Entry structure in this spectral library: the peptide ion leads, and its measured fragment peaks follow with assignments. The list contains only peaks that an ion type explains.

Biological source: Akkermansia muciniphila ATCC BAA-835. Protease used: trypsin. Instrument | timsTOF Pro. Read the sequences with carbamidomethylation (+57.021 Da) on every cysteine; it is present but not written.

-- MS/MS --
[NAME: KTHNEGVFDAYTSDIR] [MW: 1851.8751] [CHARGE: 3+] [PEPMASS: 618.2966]
mz | Height | Annotation
---: | ---: | ---:
288.203 | 20.5 | y(2)
334.139 | 5.1 | int(FDA)
377.690 | 5.4 | y(6)++
457.227 | 16.6 | b(8)++
463.237 | 4.6 | b(4)-H2O
490.261 | 33.7 | y(4)
541.253 | 5.2 | b(10)-H2O++
544.256 | 7.0 | y(9)++
591.307 | 90.4 | y(5)
631.792 | 13.7 | b(11)++
650.294 | 5.0 | b(6)-NH3
667.311 | 14.5 | b(6)
673.308 | 4.4 | b(12)-H2O++
738.389 | 16.6 | a(7)
754.370 | 64.5 | y(6)
766.382 | 73.6 | b(7)
825.408 | 23.1 | y(7)
885.456 | 10.5 | a(8)
913.449 | 9.8 | b(8)
940.433 | 24.0 | y(8)
1028.476 | 79.2 | b(9)
1087.494 | 9.5 | y(9)
1099.515 | 77.9 | b(10)
1363.622 | 16.4 | b(12)
1852.877 | 100.0 | precursor
Estimated probability: 99%